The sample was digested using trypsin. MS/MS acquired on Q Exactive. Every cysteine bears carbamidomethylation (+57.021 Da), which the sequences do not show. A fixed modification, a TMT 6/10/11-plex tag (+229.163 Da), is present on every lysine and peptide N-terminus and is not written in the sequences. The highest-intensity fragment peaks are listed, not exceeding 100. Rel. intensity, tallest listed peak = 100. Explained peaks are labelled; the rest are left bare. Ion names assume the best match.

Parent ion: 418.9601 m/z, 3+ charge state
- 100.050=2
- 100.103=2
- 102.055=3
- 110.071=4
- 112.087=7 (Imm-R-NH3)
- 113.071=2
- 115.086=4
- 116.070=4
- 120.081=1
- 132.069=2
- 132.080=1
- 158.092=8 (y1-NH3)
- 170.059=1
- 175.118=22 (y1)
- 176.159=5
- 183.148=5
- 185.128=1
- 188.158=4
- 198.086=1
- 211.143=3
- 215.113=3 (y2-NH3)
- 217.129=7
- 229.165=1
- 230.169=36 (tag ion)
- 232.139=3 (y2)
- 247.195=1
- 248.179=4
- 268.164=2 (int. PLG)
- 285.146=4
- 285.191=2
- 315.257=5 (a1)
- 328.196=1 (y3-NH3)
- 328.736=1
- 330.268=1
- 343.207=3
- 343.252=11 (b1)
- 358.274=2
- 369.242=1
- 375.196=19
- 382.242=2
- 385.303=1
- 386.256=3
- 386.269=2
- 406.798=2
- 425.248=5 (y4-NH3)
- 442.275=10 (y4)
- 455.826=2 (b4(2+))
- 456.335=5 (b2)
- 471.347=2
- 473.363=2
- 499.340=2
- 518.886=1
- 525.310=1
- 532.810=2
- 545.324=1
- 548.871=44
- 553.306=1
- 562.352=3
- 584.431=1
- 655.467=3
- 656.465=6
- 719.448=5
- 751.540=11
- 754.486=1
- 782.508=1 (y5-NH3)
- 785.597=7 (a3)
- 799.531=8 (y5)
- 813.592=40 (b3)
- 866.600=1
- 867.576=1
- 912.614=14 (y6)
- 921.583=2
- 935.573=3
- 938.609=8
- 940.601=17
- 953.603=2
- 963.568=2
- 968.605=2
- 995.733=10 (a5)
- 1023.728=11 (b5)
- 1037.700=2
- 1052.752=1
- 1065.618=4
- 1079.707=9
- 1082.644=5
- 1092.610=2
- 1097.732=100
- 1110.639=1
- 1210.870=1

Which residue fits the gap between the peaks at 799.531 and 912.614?
The separation is 113.083, consistent with leucine or isoleucine (L/I) at residue mass 113.084.

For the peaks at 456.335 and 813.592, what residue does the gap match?
The gap is 357.257, which matches lysine (K) with a TMT 6/10/11-plex tag, residue mass 357.258.

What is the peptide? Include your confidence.
LIKPLGR
Est. probability: 0.99

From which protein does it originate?
Peptidase M13 C-terminal domain-containing protein (NEMVEDRAFT_v1g105869, A7S623), residues 94 to 100.

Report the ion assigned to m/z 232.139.
At m/z 232.139 the ion is y2, which denotes the last 2 residues (GR), charge 1+.

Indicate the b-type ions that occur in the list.
b1, b2, b3, b4 and b5.

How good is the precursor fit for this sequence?
The error is -0.4 ppm, given a calculated m/z of 418.9603.